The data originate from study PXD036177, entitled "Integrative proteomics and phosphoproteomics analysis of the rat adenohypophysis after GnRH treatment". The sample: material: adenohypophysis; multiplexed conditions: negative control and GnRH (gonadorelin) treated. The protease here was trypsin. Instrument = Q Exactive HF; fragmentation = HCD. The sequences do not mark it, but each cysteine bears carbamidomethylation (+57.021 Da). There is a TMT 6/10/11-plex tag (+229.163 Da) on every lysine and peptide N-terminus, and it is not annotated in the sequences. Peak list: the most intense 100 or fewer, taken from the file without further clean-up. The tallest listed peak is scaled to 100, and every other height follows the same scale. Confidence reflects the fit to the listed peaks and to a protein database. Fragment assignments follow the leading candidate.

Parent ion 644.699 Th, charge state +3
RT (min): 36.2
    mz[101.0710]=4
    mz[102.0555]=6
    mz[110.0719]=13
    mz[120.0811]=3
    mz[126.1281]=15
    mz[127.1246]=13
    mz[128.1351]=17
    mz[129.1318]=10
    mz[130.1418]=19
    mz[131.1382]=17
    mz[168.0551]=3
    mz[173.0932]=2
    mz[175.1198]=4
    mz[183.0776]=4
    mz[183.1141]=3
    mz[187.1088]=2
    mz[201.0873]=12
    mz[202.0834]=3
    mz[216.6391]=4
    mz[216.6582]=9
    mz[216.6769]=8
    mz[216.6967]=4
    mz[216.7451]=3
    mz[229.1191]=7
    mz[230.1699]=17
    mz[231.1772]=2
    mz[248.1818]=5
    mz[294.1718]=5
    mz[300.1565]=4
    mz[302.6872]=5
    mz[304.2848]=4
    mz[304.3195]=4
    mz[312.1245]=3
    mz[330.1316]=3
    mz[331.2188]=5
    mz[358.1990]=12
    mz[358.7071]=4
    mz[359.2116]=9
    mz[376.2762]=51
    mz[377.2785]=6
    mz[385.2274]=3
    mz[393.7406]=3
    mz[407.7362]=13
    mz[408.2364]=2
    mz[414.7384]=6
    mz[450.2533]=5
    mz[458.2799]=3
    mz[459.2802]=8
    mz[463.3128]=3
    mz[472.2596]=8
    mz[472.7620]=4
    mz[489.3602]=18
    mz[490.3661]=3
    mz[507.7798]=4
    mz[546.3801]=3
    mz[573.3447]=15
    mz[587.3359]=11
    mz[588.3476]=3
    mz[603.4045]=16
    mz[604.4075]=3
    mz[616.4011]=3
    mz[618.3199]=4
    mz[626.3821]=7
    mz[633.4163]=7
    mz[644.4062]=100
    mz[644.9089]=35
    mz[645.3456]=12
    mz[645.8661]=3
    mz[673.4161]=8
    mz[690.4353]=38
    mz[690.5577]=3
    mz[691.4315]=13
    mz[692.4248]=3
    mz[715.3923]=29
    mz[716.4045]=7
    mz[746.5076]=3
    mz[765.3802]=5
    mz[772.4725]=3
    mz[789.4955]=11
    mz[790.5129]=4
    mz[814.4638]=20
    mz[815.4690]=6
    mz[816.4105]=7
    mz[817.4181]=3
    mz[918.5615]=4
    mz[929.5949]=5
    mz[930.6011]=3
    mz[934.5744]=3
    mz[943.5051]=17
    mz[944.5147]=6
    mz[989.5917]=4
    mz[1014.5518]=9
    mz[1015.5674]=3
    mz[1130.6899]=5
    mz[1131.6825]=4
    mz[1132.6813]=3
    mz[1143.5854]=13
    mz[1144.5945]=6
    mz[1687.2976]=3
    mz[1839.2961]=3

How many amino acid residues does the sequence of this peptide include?
13 residues long.

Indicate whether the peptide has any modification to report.
No modification to report.

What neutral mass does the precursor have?
Multiplying (m/z − 1.00728) by 3 gives a neutral mass of 1931.075 Da.

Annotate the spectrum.
- 376.2762: y1 +K
- 489.3602: y2 +I
- 603.4045: y3 +N
- 690.4353: y4 +S
- 989.5917: y7 +AEV
- 331.2188: b1 +T
- 459.2802: b2 +Q
- 587.3359: b3 +Q
- 715.3923: b4 +Q
- 814.4638: b5 +V
- 943.5051: b6 +E
- 1014.5518: b7 +A
- 1143.5854: b8 +E
- 772.4725: y5-NH3
- 173.0932: internal EA-CO
- 183.0776: internal EA-H2O
- 187.1088: internal VS
- 201.0873: internal EA
- 202.0834: internal SN
- 229.1191: internal VE
- 300.1565: internal VEA
- 330.1316: internal EAE
- 101.0710: Q immonium
- 102.0555: E immonium
- 230.1699: whole tag
- 126.1281: tag reporter
- 127.1246: tag reporter
- 128.1351: tag reporter
- 129.1318: tag reporter
- 130.1418: tag reporter
- 131.1382: tag reporter
- 377.2785: y1+i
- 490.3661: y2+i
- 604.4075: y3+i
- 815.4690: b5+i
- 944.5147: b6+i
- 1144.5945: b8+i

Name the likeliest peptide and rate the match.
1) TQQQVEAEVSNIK | almost certain

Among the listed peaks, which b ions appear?
b1, b2, b3, b4, b5, b6, b7 and b8.

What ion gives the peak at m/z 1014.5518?
What appears at m/z 1014.5518 is b7, namely the first 7 residues (TQQQVEA), charge 1+.

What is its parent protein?
COP9 (Constitutive photomorphogenic) homolog, subunit 7b (Arabidopsis thaliana) (Predicted), isoform CRA_b (Cops7b, A6JWJ3), residues 263 to 275.